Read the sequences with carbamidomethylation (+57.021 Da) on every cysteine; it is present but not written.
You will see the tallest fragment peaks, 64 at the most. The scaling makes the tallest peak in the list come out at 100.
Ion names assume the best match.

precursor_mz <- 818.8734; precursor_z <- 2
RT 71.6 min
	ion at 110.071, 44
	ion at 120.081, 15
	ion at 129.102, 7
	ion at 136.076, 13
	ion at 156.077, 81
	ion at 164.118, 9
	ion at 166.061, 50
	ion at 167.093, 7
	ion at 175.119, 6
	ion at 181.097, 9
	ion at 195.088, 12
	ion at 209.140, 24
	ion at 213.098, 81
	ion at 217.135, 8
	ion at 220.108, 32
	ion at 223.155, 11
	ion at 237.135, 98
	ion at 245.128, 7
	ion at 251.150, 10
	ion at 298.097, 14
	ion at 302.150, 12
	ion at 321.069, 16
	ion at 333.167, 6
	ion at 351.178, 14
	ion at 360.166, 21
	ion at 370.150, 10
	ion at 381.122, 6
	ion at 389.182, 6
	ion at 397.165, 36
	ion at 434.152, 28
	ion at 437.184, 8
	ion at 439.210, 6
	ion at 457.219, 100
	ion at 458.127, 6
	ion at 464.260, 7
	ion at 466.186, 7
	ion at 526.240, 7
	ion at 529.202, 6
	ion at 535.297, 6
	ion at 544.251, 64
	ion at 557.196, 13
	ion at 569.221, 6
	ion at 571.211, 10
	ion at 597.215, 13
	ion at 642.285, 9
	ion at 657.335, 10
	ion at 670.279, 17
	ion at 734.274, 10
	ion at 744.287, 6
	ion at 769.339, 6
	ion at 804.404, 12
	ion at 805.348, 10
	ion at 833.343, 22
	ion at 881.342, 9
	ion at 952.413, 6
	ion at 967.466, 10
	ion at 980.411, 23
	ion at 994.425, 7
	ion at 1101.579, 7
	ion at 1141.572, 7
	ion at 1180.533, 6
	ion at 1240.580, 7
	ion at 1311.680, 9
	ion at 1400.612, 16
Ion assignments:
110.071 → immonium H
120.081 → immonium F
136.076 → immonium Y
156.077 → y_1+
195.088 → y_2-H2O+
209.140 → a_2+
213.098 → y_2+
217.135 → internal PF-CO
237.135 → b_2+
245.128 → internal PF
298.097 → internal HC
302.150 → internal PFG
321.069 → internal CC
360.166 → y_3+
389.182 → internal SPFG
397.165 → b_3+
434.152 → internal CCL
437.184 → internal CLY
439.210 → y_4-H2O+
457.219 → y_4+
458.127 → internal HCC
526.240 → y_5-H2O+
529.202 → a_4+
544.251 → y_5+
557.196 → b_4+
571.211 → internal HCCL
597.215 → internal CCLY
642.285 → a_5+
657.335 → y_6+
670.279 → b_5+
769.339 → y_12++
804.404 → y_7+
805.348 → a_6+
833.343 → b_6+
952.413 → a_7+
967.466 → y_8+
980.411 → b_7+
1180.533 → b_9+
1240.580 → y_10+
1400.612 → y_11+
Shortlist:
1. VHCCLYFISPFGH: confident
Modifications: only the fixed ones
Molecular formula: C76H105N19O18S2
Monoisotopic mass: 1635.7326 Da

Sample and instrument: Taxon: Homo sapiens. The sample: clinical group: histologically normal; time: adult; material: frontal cortex; extract: basic reversed-phase peptide fractionation; method: basic reversed-phase fractionation, LTQ Orbitrap Elite; fraction: 21. The data were collected using HCD fragmentation.